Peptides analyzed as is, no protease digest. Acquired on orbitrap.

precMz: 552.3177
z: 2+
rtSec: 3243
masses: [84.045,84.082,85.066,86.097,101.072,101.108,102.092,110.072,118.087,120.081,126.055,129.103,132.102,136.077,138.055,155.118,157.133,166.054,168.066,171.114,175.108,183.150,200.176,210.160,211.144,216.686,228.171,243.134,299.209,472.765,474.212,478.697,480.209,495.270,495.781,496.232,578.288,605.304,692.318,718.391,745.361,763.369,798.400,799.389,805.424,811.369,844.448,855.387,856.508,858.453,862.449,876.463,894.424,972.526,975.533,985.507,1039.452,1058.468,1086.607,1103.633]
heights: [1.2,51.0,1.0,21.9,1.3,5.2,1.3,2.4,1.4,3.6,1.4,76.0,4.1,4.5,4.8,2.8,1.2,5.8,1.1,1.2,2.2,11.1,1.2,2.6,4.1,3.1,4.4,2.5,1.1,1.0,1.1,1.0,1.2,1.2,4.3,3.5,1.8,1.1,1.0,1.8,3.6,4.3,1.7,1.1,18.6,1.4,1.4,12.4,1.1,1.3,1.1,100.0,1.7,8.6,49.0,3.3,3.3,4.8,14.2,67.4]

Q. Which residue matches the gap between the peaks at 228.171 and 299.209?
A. Peak-to-peak difference 71.038; matches alanine (A), residue mass 71.037.

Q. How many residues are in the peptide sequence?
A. Peptide length = 10 residues.

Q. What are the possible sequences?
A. KVASLRGMEL
Reliability: 0.99

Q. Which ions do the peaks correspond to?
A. 84.045 (E-H2O immonium); 84.082 (K-NH3 immonium); 86.097 (L/I immonium); 101.108 (a1); 132.102 (y1); 171.114 (internal VA); 200.176 (a2); 210.160 (b2-H2O); 211.144 (b2-NH3); 228.171 (b2); 243.134 (y2-H2O); 299.209 (b3); 474.212 (internal RGME); 605.304 (y5); 718.391 (y6); 805.424 (y7); 858.453 (y8-H2O); 876.463 (y8); 972.526 (b9); 975.533 (y9); 1103.633 (precursor)

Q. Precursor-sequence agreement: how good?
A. Calculated m/z 552.3157 implies an error of +3.6 ppm.

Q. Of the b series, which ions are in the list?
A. b2, b3 and b9.